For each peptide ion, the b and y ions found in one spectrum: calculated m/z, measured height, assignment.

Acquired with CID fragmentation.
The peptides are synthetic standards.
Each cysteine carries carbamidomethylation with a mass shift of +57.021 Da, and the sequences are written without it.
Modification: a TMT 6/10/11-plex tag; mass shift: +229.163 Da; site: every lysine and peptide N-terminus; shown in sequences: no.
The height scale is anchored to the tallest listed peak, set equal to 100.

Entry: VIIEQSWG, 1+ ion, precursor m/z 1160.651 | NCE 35
<pre>
1. [329.24,6] "b1"
2. [442.32,26] "b2"
3. [555.41,35] "b3"
4. [684.45,61] "b4"
5. [719.34,2] "y6"
6. [812.51,85] "b5"
7. [832.42,3] "y7"
8. [899.54,100] "b6"
9. [1085.62,42] "b7"
</pre>

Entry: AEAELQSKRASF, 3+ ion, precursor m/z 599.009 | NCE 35
<pre>
1. [253.12,2] "y2"
2. [301.21,5] "b1"
3. [419.26,2] "y5^2"
4. [430.25,17] "b2"
5. [462.78,7] "y6^2"
6. [480.26,3] "y4"
7. [501.29,22] "b3"
8. [526.81,3] "y7^2"
9. [583.35,100] "y8^2"
10. [630.33,60] "b4"
11. [647.87,2] "y9^2"
12. [658.38,12] "b8^2"
13. [683.39,34] "y10^2"
14. [736.44,3] "b9^2"
15. [743.41,14] "b5"
16. [747.91,14] "y11^2"
17. [871.47,5] "b6"
18. [924.55,2] "y6"
</pre>

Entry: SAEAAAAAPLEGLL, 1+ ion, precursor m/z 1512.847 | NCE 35
<pre>
1. [517.28,16] "b3"
2. [588.32,19] "b4"
3. [641.39,6] "y6"
4. [659.36,33] "b5"
5. [712.42,3] "y7"
6. [730.39,48] "b6"
7. [783.46,2] "y8"
8. [801.43,72] "b7"
9. [854.50,3] "y9"
10. [872.47,100] "b8"
11. [969.52,2] "b9"
12. [1082.60,7] "b10"
13. [1211.65,19] "b11"
14. [1268.67,10] "b12"
15. [1381.75,26] "b13"
</pre>

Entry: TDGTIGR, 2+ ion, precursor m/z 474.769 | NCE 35
<pre>
1. [175.12,14] "y1"
2. [232.14,1] "y2"
3. [309.66,1] "y6^2"
4. [331.22,7] "b1"
5. [345.22,6] "y3"
6. [446.24,100] "b2"
7. [503.27,98] "b3"
8. [604.31,14] "b4"
9. [618.32,7] "y6"
10. [717.40,16] "b5"
11. [774.42,18] "b6"
</pre>

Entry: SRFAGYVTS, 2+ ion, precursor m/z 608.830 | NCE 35
<pre>
1. [207.10,7] "y2"
2. [306.17,2] "y3"
3. [317.20,3] "b1"
4. [346.21,5] "b4^2"
5. [374.72,8] "b5^2"
6. [450.73,5] "y8^2"
7. [456.25,43] "b6^2"
8. [469.23,6] "y4"
9. [473.30,5] "b2"
10. [505.78,71] "b7^2"
11. [526.25,6] "y5"
12. [556.31,100] "b8^2"
13. [597.29,6] "y6"
14. [620.37,2] "b3"
15. [691.41,2] "b4"
16. [744.36,1] "y7"
17. [748.43,5] "b5"
18. [900.46,3] "y8"
19. [911.49,32] "b6"
20. [1010.56,38] "b7"
21. [1111.61,3] "b8"
</pre>

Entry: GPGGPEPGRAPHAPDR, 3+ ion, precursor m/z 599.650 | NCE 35
<pre>
1. [175.12,5] "y1"
2. [287.19,3] "b1"
3. [346.68,2] "y6^2"
4. [387.20,3] "y3"
5. [441.27,2] "b3"
6. [458.24,2] "y4"
7. [498.29,6] "b4"
8. [517.78,14] "b9^2"
9. [537.28,71] "y10^2"
10. [553.30,6] "b10^2"
11. [670.36,10] "b12^2"
12. [678.84,1] "y13^2"
13. [692.35,10] "y6"
14. [705.88,16] "b13^2"
15. [707.35,4] "y14^2"
16. [724.38,50] "b6"
17. [755.88,9] "y15^2"
18. [763.38,10] "y7"
19. [811.92,100] "b15^2"
20. [821.44,16] "b7"
</pre>

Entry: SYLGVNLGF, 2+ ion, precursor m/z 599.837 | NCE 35
<pre>
1. [223.11,25] "y2"
2. [336.19,20] "y3"
3. [450.23,65] "y4"
4. [480.27,40] "b2"
5. [549.30,25] "y5"
6. [593.35,15] "b3"
7. [650.37,5] "b4"
8. [719.41,10] "y7"
9. [749.44,100] "b5"
10. [863.48,80] "b6"
11. [976.57,55] "b7"
12. [1033.59,25] "b8"
</pre>

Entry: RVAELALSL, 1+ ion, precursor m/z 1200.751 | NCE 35
<pre>
1. [386.27,13] "b1"
2. [485.34,11] "b2"
3. [556.38,19] "b3"
4. [685.42,100] "b4"
5. [716.42,3] "y7"
6. [798.50,17] "b5"
7. [815.49,2] "y8"
8. [869.54,43] "b6"
9. [982.62,50] "b7"
10. [1069.66,78] "b8"
</pre>

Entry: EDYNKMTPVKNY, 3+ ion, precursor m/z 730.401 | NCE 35
<pre>
1. [359.21,7] "b1"
2. [376.73,2] "y4^2"
3. [425.26,4] "y5^2"
4. [474.24,42] "b2"
5. [475.78,11] "y6^2"
6. [541.30,6] "y7^2"
7. [554.81,18] "b5^2"
8. [620.33,40] "b6^2"
9. [637.30,5] "b3"
10. [653.38,14] "y3"
11. [670.85,100] "b7^2"
12. [719.93,9] "y8^2"
13. [751.35,4] "b4"
14. [752.45,5] "y4"
15. [768.91,11] "b9^2"
16. [776.95,9] "y9^2"
17. [849.50,59] "y5"
18. [858.48,79] "y10^2"
19. [915.99,17] "y11^2"
20. [947.54,3] "b10^2"
21. [950.55,15] "y6"
22. [1081.59,6] "y7"
23. [1239.64,2] "b6"
24. [1340.69,3] "b7"
</pre>

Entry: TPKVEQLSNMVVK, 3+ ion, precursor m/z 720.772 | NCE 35
<pre>
1. [331.22,22] "b1"
2. [376.28,39] "y1"
3. [393.27,6] "b3^2"
4. [428.27,1] "b2"
5. [442.80,9] "b4^2"
6. [475.34,61] "y2"
7. [507.32,34] "b5^2"
8. [571.35,75] "b6^2"
9. [574.41,46] "y3"
10. [627.89,61] "b7^2"
11. [638.86,1] "y9^2"
12. [671.41,46] "b8^2"
13. [688.39,25] "y10^2"
14. [705.45,30] "y4"
15. [728.43,70] "b9^2"
16. [785.53,10] "b3"
17. [793.95,95] "b10^2"
18. [819.50,26] "y5"
19. [843.49,75] "b11^2"
20. [867.02,2] "y11^2"
21. [884.60,9] "b4"
22. [893.02,37] "b12^2"
23. [906.53,52] "y6"
24. [915.55,100] "y12^2"
25. [1013.64,6] "b5"
26. [1019.61,11] "y7"
27. [1141.70,3] "b6"
28. [1147.67,9] "y8"
29. [1254.78,3] "b7"
30. [1276.71,4] "y9"
31. [1375.78,2] "y10"
32. [1455.86,2] "b9"
</pre>

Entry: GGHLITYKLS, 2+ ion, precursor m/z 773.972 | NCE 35
<pre>
1. [287.19,3] "b1"
2. [344.21,5] "b2"
3. [481.27,19] "b3"
4. [576.39,12] "y3"
5. [594.36,30] "b4"
6. [602.37,2] "y8^2"
7. [630.88,3] "y9^2"
8. [664.91,46] "b8^2"
9. [707.44,47] "b5"
10. [721.45,100] "b9^2"
11. [739.46,15] "y4"
12. [808.49,6] "b6"
13. [840.50,31] "y5"
14. [953.59,25] "y6"
15. [971.55,4] "b7"
16. [1066.67,13] "y7"
17. [1203.73,4] "y8"
18. [1260.75,3] "y9"
</pre>

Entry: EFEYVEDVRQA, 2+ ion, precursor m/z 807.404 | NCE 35
<pre>
1. [359.21,5] "b1"
2. [374.21,1] "y3"
3. [473.28,74] "y4"
4. [506.28,3] "b2"
5. [588.31,5] "y5"
6. [635.32,13] "b3"
7. [698.85,19] "b9^2"
8. [717.35,3] "y6"
9. [762.88,10] "b10^2"
10. [798.39,9] "b4"
11. [816.42,2] "y7"
12. [897.46,13] "b5"
13. [979.48,7] "y8"
14. [1026.50,11] "b6"
15. [1108.53,4] "y9"
16. [1141.53,100] "b7"
17. [1240.59,2] "b8"
18. [1255.60,6] "y10"
</pre>